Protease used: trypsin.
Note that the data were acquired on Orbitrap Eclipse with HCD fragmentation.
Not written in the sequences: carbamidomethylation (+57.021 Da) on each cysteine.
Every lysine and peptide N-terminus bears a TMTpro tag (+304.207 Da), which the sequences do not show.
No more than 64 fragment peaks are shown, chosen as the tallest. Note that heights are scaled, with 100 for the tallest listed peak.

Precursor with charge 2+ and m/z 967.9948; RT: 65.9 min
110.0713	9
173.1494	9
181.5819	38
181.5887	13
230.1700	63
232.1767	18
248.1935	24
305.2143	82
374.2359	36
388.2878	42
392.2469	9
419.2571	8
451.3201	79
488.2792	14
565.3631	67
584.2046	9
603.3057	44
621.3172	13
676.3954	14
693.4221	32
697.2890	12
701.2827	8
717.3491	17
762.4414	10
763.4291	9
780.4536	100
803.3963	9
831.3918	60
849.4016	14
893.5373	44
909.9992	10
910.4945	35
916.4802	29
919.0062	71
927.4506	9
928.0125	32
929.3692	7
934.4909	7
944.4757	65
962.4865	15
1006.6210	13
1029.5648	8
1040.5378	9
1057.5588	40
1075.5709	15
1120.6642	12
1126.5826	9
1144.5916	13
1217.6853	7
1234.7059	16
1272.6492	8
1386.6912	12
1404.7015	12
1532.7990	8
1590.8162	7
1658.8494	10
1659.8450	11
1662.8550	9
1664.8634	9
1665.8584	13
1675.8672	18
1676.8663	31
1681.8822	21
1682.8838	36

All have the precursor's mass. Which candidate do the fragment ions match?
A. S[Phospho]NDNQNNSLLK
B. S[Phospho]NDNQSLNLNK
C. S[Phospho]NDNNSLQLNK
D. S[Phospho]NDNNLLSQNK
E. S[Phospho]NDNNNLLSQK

Result: D, S[Phospho]NDNNLLSQNK. b and y ion matches: 4 for A, 5 for B, 7 for C, 10 for D and 6 for E.

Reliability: high, 99%
Peaks accounted for: whole tag = 305.21 | y1 = 451.32 | b2-H3PO4 = 488.28 | y2 = 565.36 | b3-H3PO4 = 603.31 | y3-NH3 = 676.40 | y3 = 693.42 | b3 = 701.28 | b4-H3PO4 = 717.35 | y4-H2O = 762.44 | y4-NH3 = 763.43 | y4 = 780.45 | b5-H3PO4 = 831.39 | y5 = 893.54 | p-H3PO4++ = 919.01 | b5 = 929.37 | b6-H3PO4 = 944.48 | y6 = 1006.62 | b7-H3PO4 = 1057.56 | y7 = 1120.66 | b8-H3PO4 = 1144.59 | y8-NH3 = 1217.69 | y8 = 1234.71 | b9-H3PO4 = 1272.65 | b10-H3PO4 = 1386.69